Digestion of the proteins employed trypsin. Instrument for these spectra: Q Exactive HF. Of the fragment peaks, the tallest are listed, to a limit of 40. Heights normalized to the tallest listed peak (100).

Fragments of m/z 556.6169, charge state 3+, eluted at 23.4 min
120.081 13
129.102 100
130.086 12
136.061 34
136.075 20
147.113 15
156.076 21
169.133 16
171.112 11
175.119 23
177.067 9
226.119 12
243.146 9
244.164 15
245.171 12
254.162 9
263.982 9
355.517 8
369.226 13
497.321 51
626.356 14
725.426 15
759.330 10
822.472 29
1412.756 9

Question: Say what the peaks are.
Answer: y1-18 = 129.102; y4 = 497.321; y7 = 822.472; y2 = 244.164; y6 = 725.426; y1 = 147.113; y5 = 626.356; b2-17 = 226.119; y1-17 = 130.086; b7 = 759.330; b2 = 243.146

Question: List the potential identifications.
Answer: NKADSNESPVEPRPK [high, 99%]

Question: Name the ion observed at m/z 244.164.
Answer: Assignment for m/z 244.164: y2, i.e. the last 2 residues (PK), charge 1+.

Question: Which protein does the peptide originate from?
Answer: Nucleoporin NUP37 (CNMCM8927_009780, A0AAN5YVK2, Aspergillus lentulus), residues 439 to 453 (shared; other genes: 1).

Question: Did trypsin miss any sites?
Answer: The number of missed sites is 1: after K2.